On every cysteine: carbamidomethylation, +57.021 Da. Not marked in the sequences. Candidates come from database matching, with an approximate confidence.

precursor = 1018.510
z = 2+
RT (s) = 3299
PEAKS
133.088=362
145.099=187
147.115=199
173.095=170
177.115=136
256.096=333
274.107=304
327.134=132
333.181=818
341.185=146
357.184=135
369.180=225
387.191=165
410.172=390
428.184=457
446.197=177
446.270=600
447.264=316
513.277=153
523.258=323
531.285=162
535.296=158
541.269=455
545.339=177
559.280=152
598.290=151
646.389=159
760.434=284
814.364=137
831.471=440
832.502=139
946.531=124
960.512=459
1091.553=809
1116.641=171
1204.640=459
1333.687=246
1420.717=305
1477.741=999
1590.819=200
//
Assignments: y1 (147.12), y3 (333.18), y4 (446.27), y5 (545.34), y6 (646.39), y7 (760.43), y8 (831.47), y9 (960.51), y10 (1091.55), y11 (1204.64), y12 (1333.69), y13 (1420.72), y14 (1477.74), y15 (1590.82), b2 (173.10), b5 (446.20), b6 (559.28), b4-18 (327.13), b5-18 (428.18), b6-18 (541.27), b7-18 (598.29), b9-18 (814.36), a2 (145.10), a6 (531.29), int(N(deam)GT-18) (256.10), int(N(deam)GT) (274.11), int(N(deam)GTI) (387.19)
Interpretation: TAN(deam)GTIGSEIMEANTVIGEK (95%)
Chemical formula: C84H142N22O34S | Calculated monoisotopic mass: 2034.9780 Da | Matched intensity: 77% | Bond coverage: 15 of 19 | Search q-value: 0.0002 | From protein: Elongation factor Ts (tsf, A0AAW8RBL8) | Protein positions: 116-135 | Observed mass: 2035.005 Da | Order taken from the database: T1-A2, N3-T5, G18-E19

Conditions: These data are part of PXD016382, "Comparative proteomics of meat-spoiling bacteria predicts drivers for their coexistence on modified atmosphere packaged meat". The sample: material: bacterial cells; medium: meat simulation medium; time: exponential growth phase. Proteolysis was carried out with trypsin. Spectra from Q Exactive HF-X, fragmentation method HCD.